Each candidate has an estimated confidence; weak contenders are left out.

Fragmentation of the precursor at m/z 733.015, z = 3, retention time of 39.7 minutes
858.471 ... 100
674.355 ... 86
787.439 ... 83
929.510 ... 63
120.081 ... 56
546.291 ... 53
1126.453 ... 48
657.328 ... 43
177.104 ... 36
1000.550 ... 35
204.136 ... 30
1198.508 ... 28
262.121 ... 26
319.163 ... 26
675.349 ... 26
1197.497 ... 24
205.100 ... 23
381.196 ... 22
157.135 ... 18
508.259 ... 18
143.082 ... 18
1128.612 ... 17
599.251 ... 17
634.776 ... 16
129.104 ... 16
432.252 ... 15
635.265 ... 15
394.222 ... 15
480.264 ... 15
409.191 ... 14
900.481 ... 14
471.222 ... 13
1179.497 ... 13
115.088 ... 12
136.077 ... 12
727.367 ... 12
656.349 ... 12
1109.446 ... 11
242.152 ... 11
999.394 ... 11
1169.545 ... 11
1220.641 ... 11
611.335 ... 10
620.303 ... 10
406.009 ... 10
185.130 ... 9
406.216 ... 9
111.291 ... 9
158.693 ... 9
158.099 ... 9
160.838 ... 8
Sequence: GFGFVEMDDAGAAAAIQNLDGK (very strong, 99%)
Theoretical neutral mass: 2196.0157 Da
Explained intensity: 81%
Cleavages seen: 15 of 21
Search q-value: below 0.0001
Source protein: RNA-binding protein (C3Y92_15630, A0A4V0YR51)
Measured neutral mass: 2196.023 Da
Residues whose order the peaks leave open: G1-F2, E6-A10, G21-K22
Identified fragments: 204.136 -> y2 +GK | 319.163 -> y3 +D | 432.252 -> y4 +L | 546.291 -> y5 +N | 674.355 -> y6 +Q | 787.439 -> y7 +I | 394.222 -> y7++ | 858.471 -> y8 +A | 929.510 -> y9 +A | 1000.550 -> y10 +A | 1128.612 -> y12 +GA | 205.100 -> b2 +GF | 262.121 -> b3 +G | 409.191 -> b4 +F | 508.259 -> b5 +V | 1126.453 -> b11 | 1197.497 -> b12 +A | 129.104 -> y1-H2O | 656.349 -> y6-H2O | 657.328 -> y6-NH3 | 1179.497 -> b12-H2O | 177.104 -> a2 | 381.196 -> a4 | 480.264 -> a5 | 115.088 -> internal-AA-CO | 143.082 -> internal-AA | 157.135 -> internal-AI-CO | 185.130 -> internal-AI | 242.152 -> internal-IQ | 471.222 -> internal-QNLD | 120.081 -> F immonium | 1198.508 -> b12 isotope

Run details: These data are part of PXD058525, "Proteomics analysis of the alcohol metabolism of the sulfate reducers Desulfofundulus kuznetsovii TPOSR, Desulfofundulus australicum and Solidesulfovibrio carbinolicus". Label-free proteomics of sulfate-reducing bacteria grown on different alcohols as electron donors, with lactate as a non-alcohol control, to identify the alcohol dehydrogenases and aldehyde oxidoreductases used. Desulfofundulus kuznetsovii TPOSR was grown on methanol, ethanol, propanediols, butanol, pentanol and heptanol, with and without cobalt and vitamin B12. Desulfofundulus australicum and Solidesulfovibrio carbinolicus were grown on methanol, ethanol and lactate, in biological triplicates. The sample: material: cells; genotype: wild type; treatment: electron donor: ethanol; dose: 20 mM; medium: sulfate basal medium with cobalt and vitamin B12; time: mid-exponential phase. Digestion of the proteins employed trypsin. Recorded with HCD fragmentation (instrument: Orbitrap Exploris 480).